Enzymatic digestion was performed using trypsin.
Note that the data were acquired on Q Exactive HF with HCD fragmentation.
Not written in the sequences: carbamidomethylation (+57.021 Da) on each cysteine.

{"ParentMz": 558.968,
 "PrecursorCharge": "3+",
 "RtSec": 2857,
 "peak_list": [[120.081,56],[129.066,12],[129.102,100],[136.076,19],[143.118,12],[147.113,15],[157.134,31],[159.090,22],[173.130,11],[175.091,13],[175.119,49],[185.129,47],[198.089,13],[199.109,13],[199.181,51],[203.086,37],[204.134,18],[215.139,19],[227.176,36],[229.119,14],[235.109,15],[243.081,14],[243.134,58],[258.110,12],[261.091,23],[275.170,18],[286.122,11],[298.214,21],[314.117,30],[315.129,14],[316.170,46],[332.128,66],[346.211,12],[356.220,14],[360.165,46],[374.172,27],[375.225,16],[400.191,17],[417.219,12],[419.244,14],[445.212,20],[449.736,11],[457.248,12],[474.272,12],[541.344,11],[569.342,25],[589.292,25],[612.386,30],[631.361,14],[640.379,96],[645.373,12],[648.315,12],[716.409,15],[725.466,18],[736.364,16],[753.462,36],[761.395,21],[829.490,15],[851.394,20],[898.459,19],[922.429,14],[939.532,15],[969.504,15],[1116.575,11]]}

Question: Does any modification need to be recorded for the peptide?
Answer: No modifications to list.

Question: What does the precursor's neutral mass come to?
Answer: 1673.882 Da, obtained as 3 × (m/z − 1.00728).

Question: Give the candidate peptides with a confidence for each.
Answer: VRELAALADFDQAAGK
Estimated probability: 99%

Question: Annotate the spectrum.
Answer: 147.113: y1, 204.134: y2, 275.170: y3, 346.211: y4, 474.272: y5, 589.292: y6, 736.364: y7, 851.394: y8, 922.429: y9, 569.342: b5, 640.379: b6, 753.462: b7, 939.532: b9, 129.102: y1-18, 541.344: a5, 612.386: a6, 725.466: a7, 315.129: int(DQA), 120.081: immonium F

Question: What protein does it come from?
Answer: histidine kinase (OGH68_24765, A0ABY6IBI3), residues 269 to 284.

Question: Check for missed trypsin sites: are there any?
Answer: 1, C-terminal to R2.